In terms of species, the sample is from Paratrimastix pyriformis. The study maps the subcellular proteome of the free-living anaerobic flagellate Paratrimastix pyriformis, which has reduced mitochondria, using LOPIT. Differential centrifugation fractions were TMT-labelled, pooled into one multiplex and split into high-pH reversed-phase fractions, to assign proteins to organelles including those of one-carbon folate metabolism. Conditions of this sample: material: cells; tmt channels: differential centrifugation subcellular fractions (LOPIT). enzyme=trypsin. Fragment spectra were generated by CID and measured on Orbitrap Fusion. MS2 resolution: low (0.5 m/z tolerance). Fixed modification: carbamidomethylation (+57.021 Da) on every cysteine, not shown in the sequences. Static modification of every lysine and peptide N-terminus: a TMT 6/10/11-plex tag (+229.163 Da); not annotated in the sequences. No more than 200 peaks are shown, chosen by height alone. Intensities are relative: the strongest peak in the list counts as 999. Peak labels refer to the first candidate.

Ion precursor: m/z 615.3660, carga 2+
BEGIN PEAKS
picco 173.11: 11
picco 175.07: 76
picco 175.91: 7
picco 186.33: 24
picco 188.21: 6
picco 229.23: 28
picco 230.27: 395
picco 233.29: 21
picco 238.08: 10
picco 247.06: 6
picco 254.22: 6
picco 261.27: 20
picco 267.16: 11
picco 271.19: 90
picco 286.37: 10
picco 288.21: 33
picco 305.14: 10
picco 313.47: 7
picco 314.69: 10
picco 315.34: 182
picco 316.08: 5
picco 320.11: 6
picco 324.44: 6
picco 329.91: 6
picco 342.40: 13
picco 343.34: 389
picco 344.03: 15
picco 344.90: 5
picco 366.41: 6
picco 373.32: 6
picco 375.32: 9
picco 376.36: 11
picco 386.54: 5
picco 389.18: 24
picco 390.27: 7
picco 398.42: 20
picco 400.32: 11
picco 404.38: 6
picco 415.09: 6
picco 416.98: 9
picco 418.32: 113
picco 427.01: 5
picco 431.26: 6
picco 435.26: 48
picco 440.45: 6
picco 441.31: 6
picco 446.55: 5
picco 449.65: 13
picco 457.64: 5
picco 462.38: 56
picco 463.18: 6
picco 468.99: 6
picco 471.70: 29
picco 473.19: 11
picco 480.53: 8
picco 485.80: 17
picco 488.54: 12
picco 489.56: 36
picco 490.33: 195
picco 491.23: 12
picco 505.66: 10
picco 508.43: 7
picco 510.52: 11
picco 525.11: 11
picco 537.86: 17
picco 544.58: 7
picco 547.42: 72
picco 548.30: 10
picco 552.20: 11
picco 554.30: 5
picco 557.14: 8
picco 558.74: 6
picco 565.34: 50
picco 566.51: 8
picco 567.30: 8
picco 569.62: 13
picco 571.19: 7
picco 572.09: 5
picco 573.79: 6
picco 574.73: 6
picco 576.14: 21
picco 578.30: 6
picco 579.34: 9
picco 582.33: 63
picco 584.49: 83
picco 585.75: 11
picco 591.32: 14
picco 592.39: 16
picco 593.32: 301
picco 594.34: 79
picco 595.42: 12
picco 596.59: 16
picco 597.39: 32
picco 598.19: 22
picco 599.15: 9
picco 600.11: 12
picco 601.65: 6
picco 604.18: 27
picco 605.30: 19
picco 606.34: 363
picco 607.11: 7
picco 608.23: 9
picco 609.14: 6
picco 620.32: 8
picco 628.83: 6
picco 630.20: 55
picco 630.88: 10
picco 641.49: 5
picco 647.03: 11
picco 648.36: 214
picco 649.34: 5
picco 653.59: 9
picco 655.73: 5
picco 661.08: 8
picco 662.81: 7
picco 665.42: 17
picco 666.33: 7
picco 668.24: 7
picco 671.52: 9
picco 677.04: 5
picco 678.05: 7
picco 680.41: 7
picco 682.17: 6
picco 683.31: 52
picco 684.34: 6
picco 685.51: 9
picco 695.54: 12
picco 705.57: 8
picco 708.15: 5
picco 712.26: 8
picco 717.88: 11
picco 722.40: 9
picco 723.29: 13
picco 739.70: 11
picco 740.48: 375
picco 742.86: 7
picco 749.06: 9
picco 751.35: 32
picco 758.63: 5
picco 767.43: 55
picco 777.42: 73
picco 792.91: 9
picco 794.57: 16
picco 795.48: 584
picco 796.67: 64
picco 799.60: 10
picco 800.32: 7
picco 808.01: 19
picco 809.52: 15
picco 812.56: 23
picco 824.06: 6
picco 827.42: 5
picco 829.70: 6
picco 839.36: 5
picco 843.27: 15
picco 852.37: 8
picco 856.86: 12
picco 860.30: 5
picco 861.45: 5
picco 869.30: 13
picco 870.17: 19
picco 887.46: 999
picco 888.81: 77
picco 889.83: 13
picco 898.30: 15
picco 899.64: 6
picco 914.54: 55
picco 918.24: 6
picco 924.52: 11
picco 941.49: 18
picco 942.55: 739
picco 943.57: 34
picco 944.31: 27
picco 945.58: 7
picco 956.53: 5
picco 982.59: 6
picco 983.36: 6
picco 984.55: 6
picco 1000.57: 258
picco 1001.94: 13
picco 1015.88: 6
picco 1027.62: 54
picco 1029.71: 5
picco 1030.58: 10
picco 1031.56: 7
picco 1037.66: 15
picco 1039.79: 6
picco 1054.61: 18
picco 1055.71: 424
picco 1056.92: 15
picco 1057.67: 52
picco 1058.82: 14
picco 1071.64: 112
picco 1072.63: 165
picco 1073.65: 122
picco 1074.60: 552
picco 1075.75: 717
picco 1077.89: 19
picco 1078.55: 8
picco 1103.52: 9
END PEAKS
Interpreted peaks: y1 (175.07), y2-NH3 (271.19), y2 (288.21), a1 (315.34), b1 (343.34), y3-NH3 (418.32), y3 (435.26), a2 (462.38), b2 (490.33), b2 13C (491.23), b3 (547.42), b3 13C (548.30), y4-NH3 (565.34), y4-NH3 13C (566.51), y4 (582.33), precursor-H2O++ (606.34), b4 (648.36), b4 13C (649.34), y5 (683.31), y5 13C (684.34), y6 (740.48), b5-H2O (777.42), b5 (795.48), b5 13C (796.67), y7 (887.46), a6 (914.54), b6 (942.55), b6 13C (943.57), a7 (1027.62), b7 (1055.71)
Shortlist:
1. LFGTFFLR | 99%
Modifications: only the fixed ones
Formula: C59[13C]4H93N12[15N]O12
Error: +0.3 ppm
Backbone bonds with an ion: 7 of 7
Source protein: DNA polymerase phi (PAPYR_5822, A0ABQ8UJM9)
Location: 945-952
Organism: Paratrimastix pyriformis
Precursor neutral mass: 1228.717 Da
Order taken from the database: none